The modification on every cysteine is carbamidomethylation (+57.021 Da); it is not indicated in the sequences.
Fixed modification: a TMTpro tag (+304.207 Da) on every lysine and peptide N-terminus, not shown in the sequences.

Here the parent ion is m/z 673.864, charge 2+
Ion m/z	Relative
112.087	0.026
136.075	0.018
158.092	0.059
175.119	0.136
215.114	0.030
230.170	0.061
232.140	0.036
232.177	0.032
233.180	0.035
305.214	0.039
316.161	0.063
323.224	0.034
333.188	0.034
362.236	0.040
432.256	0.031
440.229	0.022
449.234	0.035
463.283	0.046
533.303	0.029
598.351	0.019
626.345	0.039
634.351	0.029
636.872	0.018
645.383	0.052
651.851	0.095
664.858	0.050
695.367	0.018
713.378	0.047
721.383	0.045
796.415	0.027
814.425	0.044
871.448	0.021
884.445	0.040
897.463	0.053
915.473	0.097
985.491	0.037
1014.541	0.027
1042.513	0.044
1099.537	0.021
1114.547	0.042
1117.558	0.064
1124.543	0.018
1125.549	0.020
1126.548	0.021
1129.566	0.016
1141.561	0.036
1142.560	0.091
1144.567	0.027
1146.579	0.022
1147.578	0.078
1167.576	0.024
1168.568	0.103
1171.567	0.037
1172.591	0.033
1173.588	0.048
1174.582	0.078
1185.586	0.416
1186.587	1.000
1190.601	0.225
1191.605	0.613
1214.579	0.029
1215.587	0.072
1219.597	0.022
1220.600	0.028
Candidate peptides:
#1 GTYSTTVTGR (99%)
Mods: only the fixed ones | Molecular formula: C51[13C]7H96N14[15N]2O20 | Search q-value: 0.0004 | Organism: Homo sapiens | Neutral mass: 1345.713 Da
Fragment annotation: y1+ 175.119 | y2+ 232.140 | y3+ 333.188 | y4+ 432.256 | y5+ 533.303 | y6+ 634.351 | y7+ 721.383 | y8+ 884.445 | y9+ 985.491 | b1+ 362.236 | b2+ 463.283 | b3+ 626.345 | b4+ 713.378 | b5+ 814.425 | b6+ 915.473 | b7+ 1014.541 | y1-NH3+ 158.092 | y2-NH3+ 215.114 | y3-NH3+ 316.161 | b4-H2O+ 695.367 | b5-H2O+ 796.415 | b6-H2O+ 897.463 | a3+ 598.351 | precursor-H2O++ 664.858 | immonium R-NH3 112.087 | immonium Y 136.075 | whole tag 305.214

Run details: This sample is of Homo sapiens origin. The digestion used trypsin. The fragmentation method was HCD, and the measurements were made on Orbitrap Exploris 480.